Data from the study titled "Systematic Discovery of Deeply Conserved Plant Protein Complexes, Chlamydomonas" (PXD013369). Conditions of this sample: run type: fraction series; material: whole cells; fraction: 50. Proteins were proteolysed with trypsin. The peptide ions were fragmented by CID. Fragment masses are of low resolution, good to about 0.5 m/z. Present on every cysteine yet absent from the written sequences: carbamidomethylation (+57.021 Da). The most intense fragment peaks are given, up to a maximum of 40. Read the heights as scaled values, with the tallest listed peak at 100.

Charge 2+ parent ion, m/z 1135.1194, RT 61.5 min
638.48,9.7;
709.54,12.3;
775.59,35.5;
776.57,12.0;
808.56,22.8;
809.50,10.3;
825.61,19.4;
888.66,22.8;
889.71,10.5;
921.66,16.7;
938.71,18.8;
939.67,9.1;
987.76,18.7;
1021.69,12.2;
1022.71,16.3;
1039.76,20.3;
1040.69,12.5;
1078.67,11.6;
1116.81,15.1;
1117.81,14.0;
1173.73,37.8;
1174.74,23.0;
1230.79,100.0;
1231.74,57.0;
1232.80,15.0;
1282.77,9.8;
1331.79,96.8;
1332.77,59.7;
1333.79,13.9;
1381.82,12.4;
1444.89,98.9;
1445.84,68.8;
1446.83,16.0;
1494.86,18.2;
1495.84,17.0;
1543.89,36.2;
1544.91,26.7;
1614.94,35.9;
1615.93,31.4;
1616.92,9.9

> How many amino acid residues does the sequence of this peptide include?
22 residues long.

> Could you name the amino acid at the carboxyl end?
The residue is lysine (K).

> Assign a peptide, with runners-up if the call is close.
ANLQDIAVLTGGEVISEELGLK - 0.99

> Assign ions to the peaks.
775.59: y7 | 888.66: y8 | 987.76: y9 | 1116.81: y10 | 1173.73: y11 | 1230.79: y12 | 1331.79: y13 | 1444.89: y14 | 1543.89: y15 | 1614.94: y16 | 825.61: b8 | 938.71: b9 | 1039.76: b10 | 1282.77: b13 | 1381.82: b14 | 1494.86: b15 | 638.48: b6-NH3 | 709.54: b7-NH3 | 808.56: b8-NH3 | 921.66: b9-NH3 | 1021.69: b10-H2O | 1022.71: b10-NH3 | 1078.67: b11-H2O | 776.57: y7 13C | 809.50: b8-NH3 13C | 889.71: y8 13C | 939.67: b9 13C | 1040.69: b10 13C | 1174.74: y11 13C | 1231.74: y12 13C | 1332.77: y13 13C | 1445.84: y14 13C | 1495.84: b15 13C | 1544.91: y15 13C | 1615.93: y16 13C

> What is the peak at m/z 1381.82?
The peak at m/z 1381.82 is assigned to b14, which represents the first 14 residues (ANLQDIAVLTGGEV), charge 1+.